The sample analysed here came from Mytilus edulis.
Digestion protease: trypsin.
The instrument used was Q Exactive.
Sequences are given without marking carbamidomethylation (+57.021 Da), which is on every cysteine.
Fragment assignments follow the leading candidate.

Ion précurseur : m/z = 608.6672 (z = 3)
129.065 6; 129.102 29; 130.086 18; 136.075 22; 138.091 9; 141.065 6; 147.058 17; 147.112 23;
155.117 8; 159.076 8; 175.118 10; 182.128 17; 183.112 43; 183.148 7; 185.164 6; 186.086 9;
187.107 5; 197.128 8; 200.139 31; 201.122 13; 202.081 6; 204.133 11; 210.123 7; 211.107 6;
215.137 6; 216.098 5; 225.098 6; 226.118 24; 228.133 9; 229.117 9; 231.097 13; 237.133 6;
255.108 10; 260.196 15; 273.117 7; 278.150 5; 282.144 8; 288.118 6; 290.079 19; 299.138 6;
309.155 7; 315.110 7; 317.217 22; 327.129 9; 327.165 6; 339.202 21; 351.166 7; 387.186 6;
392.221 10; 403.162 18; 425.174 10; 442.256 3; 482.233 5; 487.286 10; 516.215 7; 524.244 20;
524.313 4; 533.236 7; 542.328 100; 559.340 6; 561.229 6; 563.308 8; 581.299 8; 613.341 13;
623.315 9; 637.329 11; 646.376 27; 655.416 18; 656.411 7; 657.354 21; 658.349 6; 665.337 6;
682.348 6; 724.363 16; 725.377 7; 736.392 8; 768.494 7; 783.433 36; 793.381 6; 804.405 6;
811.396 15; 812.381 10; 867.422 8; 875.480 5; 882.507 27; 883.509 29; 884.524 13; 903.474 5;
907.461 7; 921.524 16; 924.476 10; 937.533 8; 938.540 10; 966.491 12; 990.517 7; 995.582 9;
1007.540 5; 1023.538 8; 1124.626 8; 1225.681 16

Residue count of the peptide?
A total of 17 residues.

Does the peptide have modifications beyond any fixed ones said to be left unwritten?
No, none.

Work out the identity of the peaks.
- 129.102: y1-H2O
- 130.086: y1-NH3
- 147.112: y1
- 200.139: a2
- 210.123: b2-H2O
- 211.107: b2-NH3
- 228.133: b2
- 255.108: ANS-H2O internal
- 260.196: y2
- 273.117: ANS internal
- 282.144: b3-NH3
- 288.118: SAE internal
- 387.186: SAEV internal
- 392.221: y7++
- 425.174: HSAE internal
- 482.233: b5-H2O
- 559.340: y5
- 581.299: b6-H2O
- 613.341: y11++
- 646.376: y6
- 682.348: b7-H2O
- 724.363: b14-H2O++
- 783.433: y7
- 811.396: b8-H2O
- 812.381: b8-NH3
- 882.507: y8
- 883.509: y8 iso1
- 924.476: b9-H2O
- 995.582: y9
- 1023.538: b10-H2O
- 1124.626: y10
- 1225.681: y11

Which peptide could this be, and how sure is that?
QVANSVTEIVHSAEVIK [99%]

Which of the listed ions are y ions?
y1, y2, y5, y6, y7, y8, y9, y10 and y11.

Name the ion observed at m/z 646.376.
Assignment for m/z 646.376: y6, i.e. the last 6 residues (SAEVIK), charge 1+.

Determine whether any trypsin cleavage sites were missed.
No missed cleavages.

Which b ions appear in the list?
b2.